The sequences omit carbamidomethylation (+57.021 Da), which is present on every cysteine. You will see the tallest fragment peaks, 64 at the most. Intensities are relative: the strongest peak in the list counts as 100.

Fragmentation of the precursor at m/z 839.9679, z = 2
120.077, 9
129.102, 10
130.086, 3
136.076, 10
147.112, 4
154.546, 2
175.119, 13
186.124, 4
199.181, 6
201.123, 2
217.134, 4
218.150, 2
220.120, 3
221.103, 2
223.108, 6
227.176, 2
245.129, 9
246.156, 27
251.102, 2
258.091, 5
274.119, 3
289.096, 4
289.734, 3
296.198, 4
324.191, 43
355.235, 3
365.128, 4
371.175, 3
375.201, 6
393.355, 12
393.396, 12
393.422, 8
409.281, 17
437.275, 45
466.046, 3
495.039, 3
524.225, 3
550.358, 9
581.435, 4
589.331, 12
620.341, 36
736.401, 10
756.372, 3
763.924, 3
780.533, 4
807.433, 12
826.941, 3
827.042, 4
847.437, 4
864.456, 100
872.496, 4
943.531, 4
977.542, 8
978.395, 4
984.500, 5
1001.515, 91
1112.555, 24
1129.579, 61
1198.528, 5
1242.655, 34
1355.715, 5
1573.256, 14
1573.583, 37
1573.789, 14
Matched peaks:
175.119 → y1 +R
246.156 → y2 +A
375.201 → y3 +E
589.331 → y5 +TL
736.401 → y6 +F
807.433 → y7 +A
864.456 → y8 +G
1001.515 → y9 +H
1129.579 → y10 +Q
1242.655 → y11 +L
324.191 → b3 +(pyro)-QIV
437.275 → b4 +L
550.358 → b5 +L
872.496 → b8 +QHG
943.531 → b9 +A
847.437 → y8-NH3
1112.555 → y10-NH3
296.198 → a3
409.281 → a4
199.181 → int. LL-CO
227.176 → int. LL
355.235 → int. LLQ
Peptide candidates:
#1 (pyro)-QIVLLQHGAFTLEAR	99%
Mods: cyclisation to pyroglutamate on the N-terminus
Elemental formula: C77H123N21O21
Precursor error: +0.6 ppm
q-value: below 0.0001
Precursor neutral mass: 1677.921 Da
Order not fixed by the main ion series: Q1-V3, T11-L12

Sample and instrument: The sample was obtained from Schistosoma mansoni. Recorded for this sample: material: esophageal fragment; time: adult, 45 days after mouse infection. Protease for the digest: trypsin.